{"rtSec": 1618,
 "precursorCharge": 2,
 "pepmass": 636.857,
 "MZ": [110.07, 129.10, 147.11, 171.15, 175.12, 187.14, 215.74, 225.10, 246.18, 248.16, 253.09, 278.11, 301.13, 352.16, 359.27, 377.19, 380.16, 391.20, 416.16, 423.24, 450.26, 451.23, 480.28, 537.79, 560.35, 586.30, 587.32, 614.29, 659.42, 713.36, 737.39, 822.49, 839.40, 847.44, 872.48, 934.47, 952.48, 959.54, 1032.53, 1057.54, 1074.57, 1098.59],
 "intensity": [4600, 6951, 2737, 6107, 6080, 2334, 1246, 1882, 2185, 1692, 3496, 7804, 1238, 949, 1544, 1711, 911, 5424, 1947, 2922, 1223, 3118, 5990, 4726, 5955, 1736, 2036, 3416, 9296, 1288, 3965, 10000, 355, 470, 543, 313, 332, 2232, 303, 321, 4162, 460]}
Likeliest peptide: VVDHYVGSLKR [almost certain, 99%]
Modified residues: none
Formula: C57H93N17O16
Intensity explained: 67%
Bonds covered: 7 of 10
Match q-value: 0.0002
Source protein: Uncharacterized protein (PF3D7_0501000, Q8I490)
Organism: Plasmodium falciparum
Measured neutral mass: 1271.699 Da
Order not fixed by the main ion series: G7-K10
Interpreted peaks: 175.12 y1 | 560.35 y5 | 659.42 y6 | 822.49 y7 | 959.54 y8 | 480.28 y8++ | 1074.57 y9 | 537.79 y9++ | 587.32 y10++ | 451.23 b4 | 614.29 b5 | 713.36 b6 | 1098.59 b10 | 1057.54 y9-NH3 | 839.40 b8-H2O | 952.48 b9-H2O | 171.15 a2 | 423.24 a4 | 586.30 a5 | 225.10 internal DH-CO | 253.09 internal DH | 301.13 internal HY | 352.16 internal VDH | 416.16 internal DHY | 110.07 imm(H)

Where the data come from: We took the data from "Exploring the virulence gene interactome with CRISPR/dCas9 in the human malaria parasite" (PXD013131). Material from Plasmodium falciparum 3D7 was analysed. Formaldehyde cross-linked ring-stage parasites, nuclear chromatin sonicated, anti-HA immunoprecipitation of dCas9-3HA, on-bead trypsin/LysC digestion, C18 StageTip desalting; nanoLC-MS/MS data-dependent label-free on Q Exactive HF-X. The sample: strain: 3D7. Protease for the digest: trypsin. Instrument: Q Exactive HF-X; fragmentation: HCD.